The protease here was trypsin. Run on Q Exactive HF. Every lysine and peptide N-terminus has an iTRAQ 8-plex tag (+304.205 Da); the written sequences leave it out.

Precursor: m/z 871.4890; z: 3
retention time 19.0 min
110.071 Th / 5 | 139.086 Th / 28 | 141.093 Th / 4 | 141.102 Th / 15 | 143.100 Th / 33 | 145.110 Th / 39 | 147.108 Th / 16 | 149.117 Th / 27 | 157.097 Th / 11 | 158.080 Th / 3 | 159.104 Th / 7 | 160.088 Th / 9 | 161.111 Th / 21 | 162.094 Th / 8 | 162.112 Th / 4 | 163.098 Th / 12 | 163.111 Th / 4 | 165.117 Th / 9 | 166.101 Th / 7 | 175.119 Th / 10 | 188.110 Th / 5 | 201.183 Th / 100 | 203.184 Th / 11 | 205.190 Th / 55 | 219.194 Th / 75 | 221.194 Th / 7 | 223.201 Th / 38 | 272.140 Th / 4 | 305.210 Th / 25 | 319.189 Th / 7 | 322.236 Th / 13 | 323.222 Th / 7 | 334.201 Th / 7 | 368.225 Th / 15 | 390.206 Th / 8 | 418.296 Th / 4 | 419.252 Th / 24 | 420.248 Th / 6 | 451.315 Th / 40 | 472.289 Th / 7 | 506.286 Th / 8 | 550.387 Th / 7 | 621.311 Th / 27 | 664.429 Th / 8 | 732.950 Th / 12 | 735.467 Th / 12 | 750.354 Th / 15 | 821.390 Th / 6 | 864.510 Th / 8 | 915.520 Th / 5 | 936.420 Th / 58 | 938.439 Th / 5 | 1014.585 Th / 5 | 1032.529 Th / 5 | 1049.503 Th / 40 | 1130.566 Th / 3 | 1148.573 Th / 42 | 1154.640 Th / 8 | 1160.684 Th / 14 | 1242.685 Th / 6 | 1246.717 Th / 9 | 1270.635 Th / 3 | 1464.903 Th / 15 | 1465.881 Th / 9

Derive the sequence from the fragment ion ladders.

The precursor's neutral mass is 2611.445 Da, given m/z 871.4890 and charge 3+.

y-ion series, C-terminus onward, starting at 19.018 (water plus a proton):
y1 451.315: +432.297 = K(+304.21)
y2 550.387: +99.072 = V
y3 664.429: +114.042 = N
y4 735.467: +71.038 = A
y5 864.510: +129.043 = E
y(n) 1464.903: +600.393 = a gap that this step does not resolve
Going from the last y ion to the whole peptide (MH+): 1147.55 = a gap that this step does not resolve

b-ion ladder, read starting at the N-terminus, from a single proton (1.007):
b1 419.252: +418.245 = N with the terminal +304.21
b2 506.286: +87.034 = S
b3 621.311: +115.025 = D
b4 750.354: +129.043 = E
b5 821.390: +71.036 = A
b6 936.420: +115.030 = D
b7 1049.503: +113.083 = L/I
b8 1148.573: +99.070 = V

So far the sequence reads NSDEADLV[600.393]EANVK, with masses in place of the unread parts. L stands for leucine or isoleucine, which have the same mass.

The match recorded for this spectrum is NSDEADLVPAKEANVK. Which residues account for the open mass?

The gap of 600.393 is PAK[iTRAQ8plex], calculated 600.390.
Peptide mass: 2611.459 Da (calculated).

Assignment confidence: confident
Marked peaks:
m/z 451.315: y1
m/z 550.387: y2
m/z 664.429: y3
m/z 735.467: y4
m/z 864.510: y5
m/z 1464.903: y8
m/z 732.950: y8 2+
m/z 419.252: b1
m/z 506.286: b2
m/z 621.311: b3
m/z 750.354: b4
m/z 821.390: b5
m/z 936.420: b6
m/z 1049.503: b7
m/z 1148.573: b8
m/z 1130.566: b8-H2O
m/z 915.520: int PAKEAN
m/z 305.210: cleaved tag